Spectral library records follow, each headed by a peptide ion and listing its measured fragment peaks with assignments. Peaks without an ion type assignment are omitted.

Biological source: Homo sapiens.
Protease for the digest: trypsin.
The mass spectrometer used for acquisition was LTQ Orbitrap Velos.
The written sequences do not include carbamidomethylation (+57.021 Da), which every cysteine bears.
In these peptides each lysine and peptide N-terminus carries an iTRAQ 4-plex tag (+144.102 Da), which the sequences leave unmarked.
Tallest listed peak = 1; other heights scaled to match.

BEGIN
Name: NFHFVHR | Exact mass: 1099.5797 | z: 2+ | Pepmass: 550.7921
mass/charge | Relative | assignment
110.070 | 1.00 | immonium H
120.080 | 0.13 | immonium F
145.107 | 0.32 | tag ion
158.091 | 0.08 | y1-NH3
175.118 | 0.36 | y1
209.139 | 0.05 | int. VH-CO
231.157 | 0.04 | a1
237.134 | 0.05 | int. VH
257.138 | 0.05 | int. FH-CO
259.151 | 0.16 | b1
285.133 | 0.15 | int. FH
295.151 | 0.06 | y2-NH3
312.175 | 0.07 | y2
384.199 | 0.06 | int. HFV
455.223 | 0.14 | b6-NH3(2+)
515.279 | 0.08 | a3
543.275 | 0.10 | b3
558.315 | 0.07 | y4
690.346 | 0.05 | b4
695.361 | 0.07 | y5
END
Match probability: 99%

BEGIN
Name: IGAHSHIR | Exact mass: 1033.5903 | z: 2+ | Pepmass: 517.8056
mass/charge | Relative | assignment
110.072 | 0.76 | immonium H
145.109 | 0.84 | tag ion
158.094 | 0.14 | y1-NH3
175.120 | 0.98 | y1
197.105 | 0.13 | int. HS-CO
223.157 | 0.23 | int. HI-CO
225.100 | 0.61 | int. HS
251.152 | 0.24 | int. HI
266.127 | 0.14 | int. GAH
271.179 | 0.14 | y2-NH3
288.206 | 0.19 | y2
386.255 | 0.31 | b3
408.238 | 0.26 | y3-NH3
425.265 | 0.17 | y3
495.316 | 0.27 | a4
512.299 | 0.42 | y4
523.315 | 0.23 | b4
592.337 | 0.21 | b5-H2O
610.347 | 0.14 | b5
649.357 | 0.29 | y5
760.395 | 0.15 | y7-NH3
777.417 | 1.00 | y7
END
Match probability: 99%

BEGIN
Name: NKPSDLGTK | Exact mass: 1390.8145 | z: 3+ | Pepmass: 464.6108
mass/charge | Relative | assignment
145.108 | 0.15 | tag ion
259.153 | 0.06 | b1
266.179 | 0.10 | b2(2+)
291.215 | 0.32 | y1
358.221 | 0.08 | b4(2+)
392.264 | 0.09 | y2
406.730 | 0.04 | b5-H2O(2+)
415.735 | 1.00 | b5(2+)
449.285 | 0.33 | y3
458.609 | 0.12 | parent-H2O(3+)
472.277 | 0.06 | b6(2+)
500.789 | 0.05 | b7(2+)
562.369 | 0.38 | y4
567.342 | 0.09 | y8(2+)
677.398 | 0.05 | y5
764.428 | 0.05 | y6
830.461 | 0.05 | b5
861.479 | 0.13 | y7
END
Match probability: 99%

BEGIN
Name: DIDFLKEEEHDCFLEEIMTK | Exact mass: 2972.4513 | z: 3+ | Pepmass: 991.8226
mass/charge | Relative | assignment
110.071 | 0.14 | immonium H
145.107 | 0.11 | tag ion
253.093 | 0.08 | int. HD
260.137 | 0.43 | b1
291.215 | 0.64 | y1
373.220 | 0.12 | b2
392.263 | 0.60 | y2
488.247 | 1.00 | b3
523.303 | 0.77 | y3
575.321 | 0.10 | b7(2+)
635.316 | 0.26 | b4
636.387 | 0.40 | y4
639.846 | 0.16 | b8(2+)
704.365 | 0.29 | b9(2+)
747.418 | 0.09 | y5-H2O
748.400 | 0.13 | b5
765.430 | 0.40 | y5
772.897 | 0.18 | b10(2+)
783.874 | 0.10 | y11(2+)
830.410 | 0.55 | b11(2+)
876.459 | 0.11 | y6-H2O
894.473 | 0.36 | y6
910.423 | 0.20 | b12(2+)
983.960 | 0.12 | b13(2+)
1007.553 | 0.15 | y7
1243.608 | 0.09 | y17(2+)
1278.682 | 0.11 | b8
1314.656 | 0.16 | y9
1407.724 | 0.09 | b9
1429.677 | 0.08 | y10
END
Match probability: 99%